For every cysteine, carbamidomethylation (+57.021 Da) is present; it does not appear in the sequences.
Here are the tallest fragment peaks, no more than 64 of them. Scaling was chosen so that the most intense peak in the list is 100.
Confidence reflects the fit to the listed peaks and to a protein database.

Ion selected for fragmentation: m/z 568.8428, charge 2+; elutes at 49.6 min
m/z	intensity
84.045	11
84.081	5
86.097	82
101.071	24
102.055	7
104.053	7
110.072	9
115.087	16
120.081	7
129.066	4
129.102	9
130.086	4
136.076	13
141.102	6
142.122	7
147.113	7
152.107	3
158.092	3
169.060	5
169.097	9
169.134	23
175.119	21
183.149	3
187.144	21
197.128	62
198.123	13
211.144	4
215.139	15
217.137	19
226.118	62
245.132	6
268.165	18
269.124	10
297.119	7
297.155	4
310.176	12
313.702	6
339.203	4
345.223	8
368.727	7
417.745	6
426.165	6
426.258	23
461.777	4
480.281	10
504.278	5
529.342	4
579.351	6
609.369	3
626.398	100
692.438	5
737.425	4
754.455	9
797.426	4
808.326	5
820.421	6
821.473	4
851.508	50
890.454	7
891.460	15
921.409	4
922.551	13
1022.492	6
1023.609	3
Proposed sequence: LTAPQPALGIR (99%)
PTMs: none | Theoretical neutral mass: 1135.6713 Da | Mass error: -0.3 ppm | Explained intensity: 67% | Backbone bonds with an ion: 7 of 10 | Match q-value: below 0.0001 | Protein match: arsenite-transporting ATPase (MXAN_4294, Q1D4F4) | Position in protein: 305-315 | Species: Myxococcus xanthus | Precursor neutral mass: 1135.671 Da | Residues the ladder does not order: L1-T2, A7-L8, G9-I10
Annotation: y6 626.398 | L/I immonium 86.097 | int. PQ 226.118 | b2-H2O 197.128 | y8 851.508 | Q immonium 101.071 | y8++ 426.258 | a2 187.144 | y1 175.119 | b3-H2O 268.165 | b2 215.139 | y9 922.551 | int. PQ-CO 198.123 | Q-NH3 immonium 84.045 | int. AP 169.097 | y7 754.455 | y3 345.223 | int. AP-CO 141.102 | y6++ 313.702 | y8-NH3++ 417.745 | y7-NH3 737.425 | int. APQ 297.155 | int. PALG 339.203 | y9++ 461.777 | y5 529.342 | y6-NH3 609.369 | y1-NH3 158.092
Looks chimeric with: EGGAELVGLYK [z=2] - y1 147.113 | y2 310.176 | y4 480.281 | y5 579.351 | y6 692.438 | y7 821.473

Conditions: This one is from Myxococcus xanthus DK 1622. Conditions of this sample: strain: DK1622 derivative. Digestion: trypsin. The instrument used was Q Exactive.